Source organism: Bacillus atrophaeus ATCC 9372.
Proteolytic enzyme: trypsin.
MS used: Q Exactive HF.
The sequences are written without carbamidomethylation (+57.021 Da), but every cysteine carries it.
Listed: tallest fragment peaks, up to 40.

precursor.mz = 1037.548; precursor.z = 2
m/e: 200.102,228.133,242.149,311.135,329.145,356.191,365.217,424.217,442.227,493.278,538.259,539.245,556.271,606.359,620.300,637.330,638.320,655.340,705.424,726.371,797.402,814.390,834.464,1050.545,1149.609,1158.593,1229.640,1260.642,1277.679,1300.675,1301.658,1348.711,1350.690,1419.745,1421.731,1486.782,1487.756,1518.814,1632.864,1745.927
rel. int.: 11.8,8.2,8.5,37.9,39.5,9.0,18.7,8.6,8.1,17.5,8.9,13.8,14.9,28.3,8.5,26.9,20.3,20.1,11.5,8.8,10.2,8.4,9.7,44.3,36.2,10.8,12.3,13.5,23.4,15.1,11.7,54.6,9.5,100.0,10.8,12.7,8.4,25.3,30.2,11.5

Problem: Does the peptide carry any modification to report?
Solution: None.

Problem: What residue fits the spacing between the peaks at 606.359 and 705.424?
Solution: The residue mass of valine (V) is 99.068, which matches the gap of 99.065.

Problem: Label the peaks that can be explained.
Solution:
| m/z | ion |
|---|---|
| 365.22 | y3 |
| 493.28 | y4 |
| 606.36 | y5 |
| 705.42 | y6 |
| 834.46 | y7 |
| 1050.55 | y9 |
| 1149.61 | y10 |
| 1277.68 | y11 |
| 1348.71 | y12 |
| 1419.75 | y13 |
| 1518.81 | y14 |
| 1632.86 | y15 |
| 1745.93 | y16 |
| 329.15 | b3 |
| 442.23 | b4 |
| 556.27 | b5 |
| 655.34 | b6 |
| 726.37 | b7 |
| 797.40 | b8 |
| 1260.64 | y11-NH3 |
| 311.14 | b3-H2O |
| 424.22 | b4-H2O |
| 538.26 | b5-H2O |
| 539.25 | b5-NH3 |
| 637.33 | b6-H2O |
| 638.32 | b6-NH3 |
| 200.10 | int AQ |
| 228.13 | int LN |
| 242.15 | int QL |
| 356.19 | int QLN |

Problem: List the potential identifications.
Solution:
1. EAQLNVAAQVSEEVLQFAK (0.99)